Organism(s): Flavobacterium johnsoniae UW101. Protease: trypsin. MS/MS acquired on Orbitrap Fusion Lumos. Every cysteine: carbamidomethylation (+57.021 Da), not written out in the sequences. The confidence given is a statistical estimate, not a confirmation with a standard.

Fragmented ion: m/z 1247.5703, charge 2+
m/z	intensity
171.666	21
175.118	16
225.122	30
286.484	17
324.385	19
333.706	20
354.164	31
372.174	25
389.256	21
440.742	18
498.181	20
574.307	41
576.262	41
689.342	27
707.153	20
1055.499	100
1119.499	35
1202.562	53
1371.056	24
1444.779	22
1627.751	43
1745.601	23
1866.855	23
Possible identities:
  [Acetyl]-VTEFGINPDNVFPM[Oxidation]WDWVGGR (prob. 20%)
  [Acetyl]-VTEFGINPDNVFPMW[Oxidation]DWVGGR (prob. 15%)
Precursor neutral mass: 2493.126 Da
Annotation, assuming the first: 175.118 = y1, 225.122 = b2-H2O, 354.164 = b3-H2O, 372.174 = b3, 574.307 = y5, 576.262 = b5, 689.342 = b6, 1055.499 = y9-CH4SO, 1119.499 = y9, 1202.562 = y10-CH4SO, 1627.751 = y14-CH4SO